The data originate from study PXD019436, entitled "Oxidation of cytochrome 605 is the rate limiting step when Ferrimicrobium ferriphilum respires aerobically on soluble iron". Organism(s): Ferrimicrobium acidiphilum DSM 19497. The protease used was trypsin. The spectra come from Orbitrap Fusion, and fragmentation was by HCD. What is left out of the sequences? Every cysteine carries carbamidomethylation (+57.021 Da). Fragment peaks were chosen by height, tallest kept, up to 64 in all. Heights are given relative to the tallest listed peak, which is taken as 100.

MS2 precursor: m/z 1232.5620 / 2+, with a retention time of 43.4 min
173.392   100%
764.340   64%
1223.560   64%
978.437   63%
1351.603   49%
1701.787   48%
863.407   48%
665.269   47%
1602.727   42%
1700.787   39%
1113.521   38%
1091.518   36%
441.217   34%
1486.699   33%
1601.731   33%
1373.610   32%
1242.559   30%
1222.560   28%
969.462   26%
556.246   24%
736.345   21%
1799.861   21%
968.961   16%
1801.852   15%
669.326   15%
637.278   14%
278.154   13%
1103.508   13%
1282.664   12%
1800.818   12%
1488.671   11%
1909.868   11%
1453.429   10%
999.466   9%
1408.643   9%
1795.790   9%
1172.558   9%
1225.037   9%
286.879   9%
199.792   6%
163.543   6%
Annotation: 764.340 [b(7)], 1223.560 [parent-H2O++], 978.437 [b(9)], 1351.603 [b(12)], 1701.787 [y(15) 13C], 863.407 [b(8)], 665.269 [b(6)], 1602.727 [y(14) 13C], 1700.787 [y(15)], 1113.521 [y(10)], 1091.518 [b(10)], 441.217 [y(3)], 1486.699 [y(13)], 1601.731 [y(14)], 1373.610 [y(12)], 1242.559 [y(11)], 1222.560 [b(11)], 969.462 [y(17)++ 13C], 556.246 [y(4)], 736.345 [a(7)], 1799.861 [y(16)], 968.961 [y(17)++], 669.326 [y(5)], 637.278 [a(6)], 278.154 [y(2)], 1103.508 [y(20)++], 1408.643 [b(13)], 1795.790 [b(17)]
Call: [Gln->pyro-Glu]-QFGPDHVVDLMEGGTTQLDYMK (prob. 0.99)
Formula: C108H162N26O36S2; Mass error: +0.3 ppm; Share of listed intensity explained: 81%; Backbone bonds with an ion: 14 of 21; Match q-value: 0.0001; Taxon: Ferrimicrobium acidiphilum; Precursor neutral mass: 2463.109 Da; Order not fixed by the main ion series: Q1-F2, G3-D5, G14-Q17, M21-K22